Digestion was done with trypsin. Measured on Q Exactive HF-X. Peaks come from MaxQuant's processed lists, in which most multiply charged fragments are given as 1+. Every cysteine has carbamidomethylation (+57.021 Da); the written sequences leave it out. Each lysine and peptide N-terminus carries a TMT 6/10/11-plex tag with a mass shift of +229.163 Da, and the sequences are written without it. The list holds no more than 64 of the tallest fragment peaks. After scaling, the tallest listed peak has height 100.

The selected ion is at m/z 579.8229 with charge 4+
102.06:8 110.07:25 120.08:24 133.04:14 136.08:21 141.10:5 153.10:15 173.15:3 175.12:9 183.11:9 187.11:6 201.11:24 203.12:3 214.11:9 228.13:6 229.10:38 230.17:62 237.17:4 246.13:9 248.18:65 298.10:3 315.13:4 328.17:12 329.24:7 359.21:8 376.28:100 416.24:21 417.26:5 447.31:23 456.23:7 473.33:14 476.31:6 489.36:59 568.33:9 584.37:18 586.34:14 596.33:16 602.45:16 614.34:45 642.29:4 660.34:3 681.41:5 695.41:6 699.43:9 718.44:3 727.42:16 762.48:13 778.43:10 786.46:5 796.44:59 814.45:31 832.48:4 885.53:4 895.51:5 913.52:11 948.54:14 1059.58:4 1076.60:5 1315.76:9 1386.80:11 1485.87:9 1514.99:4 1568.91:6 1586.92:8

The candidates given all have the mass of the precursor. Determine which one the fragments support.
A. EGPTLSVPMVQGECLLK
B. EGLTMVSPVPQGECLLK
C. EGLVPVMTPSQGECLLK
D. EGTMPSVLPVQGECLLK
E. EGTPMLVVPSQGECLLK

A, EGPTLSVPMVQGECLLK. Tally of matched b and y ions: 12 for A, 9 for B, 8 for C, 9 for D and 10 for E.

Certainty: high, 99%
Peak annotations: y1+ at 376.28; y2+ at 489.36; y3+ at 602.45; y4+ at 762.48; y6+ at 948.54; y7+ at 1076.60; b1+ at 359.21; b2+ at 416.24; b4+ at 614.34; b5+ at 727.42; b6+ at 814.45; b7+ at 913.52; y7-NH3+ at 1059.58; b4-H2O+ at 596.33; b6-H2O+ at 796.44; b7-H2O+ at 895.51; a4+ at 586.34; a5+ at 699.43; a6+ at 786.46; a7+ at 885.53; int SV at 187.11; int PM-CO at 201.11; int VQ at 228.13; int PM at 229.10; int QGE at 315.13; int VPM at 328.17; int PMVQ at 456.23; int PMVQGE at 642.29; Imm-E at 102.06; Imm-C(cam) at 133.04; cleaved tag at 230.17